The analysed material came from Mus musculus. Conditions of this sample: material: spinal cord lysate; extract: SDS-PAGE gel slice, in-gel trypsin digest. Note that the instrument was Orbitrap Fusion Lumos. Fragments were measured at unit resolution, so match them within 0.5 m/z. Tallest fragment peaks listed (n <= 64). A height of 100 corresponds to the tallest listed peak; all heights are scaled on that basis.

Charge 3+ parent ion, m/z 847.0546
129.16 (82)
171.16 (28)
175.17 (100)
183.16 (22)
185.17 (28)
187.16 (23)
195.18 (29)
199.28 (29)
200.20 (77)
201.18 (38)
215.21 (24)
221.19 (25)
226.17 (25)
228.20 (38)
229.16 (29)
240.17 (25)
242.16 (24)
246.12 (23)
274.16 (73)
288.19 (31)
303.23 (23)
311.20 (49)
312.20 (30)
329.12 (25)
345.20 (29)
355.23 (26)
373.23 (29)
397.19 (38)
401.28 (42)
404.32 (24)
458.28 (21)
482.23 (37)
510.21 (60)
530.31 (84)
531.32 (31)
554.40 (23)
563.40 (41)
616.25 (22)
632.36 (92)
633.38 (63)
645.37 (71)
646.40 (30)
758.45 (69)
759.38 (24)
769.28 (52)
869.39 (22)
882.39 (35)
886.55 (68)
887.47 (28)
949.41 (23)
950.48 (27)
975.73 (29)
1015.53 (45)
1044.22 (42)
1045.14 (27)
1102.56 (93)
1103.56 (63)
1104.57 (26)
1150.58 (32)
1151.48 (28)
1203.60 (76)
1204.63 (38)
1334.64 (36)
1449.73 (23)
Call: ACVVHGS(+79.97)DLKDMTSEQLDEILR (medium) or ACVVHGSDLKDMT(+79.97)SEQLDEILR (very low) or ACVVHGSDLKDMTS(+79.97)EQLDEILR (very low)
Too few site-determining ions to place the modification firmly.
Neutral mass: 2538.142 Da
Labelled peaks (first sequence): 175.17 y(1)+ | 288.19 y(2)+ | 401.28 y(3)+ | 530.31 y(4)+ | 645.37 y(5)+ | 758.45 y(6)+ | 886.55 y(7)+ | 1015.53 y(8)+ | 1102.56 y(9)+ | 1203.60 y(10)+ | 1334.64 y(11)+ | 1449.73 y(12)+ | 274.16 b(3)+ | 373.23 b(4)+ | 187.16 b(4)++ | 510.21 b(5)+ | 632.36 b(17)+++ | 869.39 y(7)-NH3+ | 355.23 b(4)-H2O+ | 554.40 b(11)-H3PO4++ | 882.39 b(16)-H2O++ | 246.12 a(3)+ | 345.20 a(4)+ | 531.32 y(4)+ M+1 | 646.40 y(5)+ M+1 | 759.38 y(6)+ M+1 | 887.47 y(7)+ M+1 | 1103.56 y(9)+ M+1 | 1204.63 y(10)+ M+1